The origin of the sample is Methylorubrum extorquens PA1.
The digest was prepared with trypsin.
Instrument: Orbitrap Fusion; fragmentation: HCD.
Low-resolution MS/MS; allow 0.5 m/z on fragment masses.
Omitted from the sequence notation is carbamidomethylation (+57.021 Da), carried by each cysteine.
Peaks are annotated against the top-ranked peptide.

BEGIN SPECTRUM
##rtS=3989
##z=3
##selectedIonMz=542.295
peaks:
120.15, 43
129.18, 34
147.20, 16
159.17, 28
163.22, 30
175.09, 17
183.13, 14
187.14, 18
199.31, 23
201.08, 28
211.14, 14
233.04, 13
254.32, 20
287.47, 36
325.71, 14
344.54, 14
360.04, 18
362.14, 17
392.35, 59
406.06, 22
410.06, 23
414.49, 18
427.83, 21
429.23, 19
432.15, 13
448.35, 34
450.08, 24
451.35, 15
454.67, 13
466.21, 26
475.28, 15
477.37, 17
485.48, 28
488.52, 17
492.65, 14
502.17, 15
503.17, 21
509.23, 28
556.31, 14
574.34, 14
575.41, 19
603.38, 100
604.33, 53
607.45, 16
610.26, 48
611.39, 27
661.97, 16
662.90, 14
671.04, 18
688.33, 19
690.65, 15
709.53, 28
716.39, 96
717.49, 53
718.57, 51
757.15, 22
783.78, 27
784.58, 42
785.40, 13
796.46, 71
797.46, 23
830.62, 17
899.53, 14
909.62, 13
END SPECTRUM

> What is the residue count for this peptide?
Length: 14 residues.

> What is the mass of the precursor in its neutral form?
Neutral mass: 1623.863 Da; formula: (m/z − 1.00728) × 3.

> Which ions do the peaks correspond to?
m/z 147.20: y_1
m/z 362.14: y_3
m/z 509.23: y_4
m/z 610.26: y_5
m/z 709.53: y_6
m/z 796.46: y_7
m/z 909.62: y_8
m/z 163.22: b_3++
m/z 603.38: b_5
m/z 716.39: b_6
m/z 129.18: y_1-H2O
m/z 211.14: b_2-NH3
m/z 120.15: F immonium
m/z 717.49: b_6 13C
m/z 797.46: y_7 13C

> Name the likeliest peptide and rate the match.
* ARPYDILSVTFTNK (confidence 99%)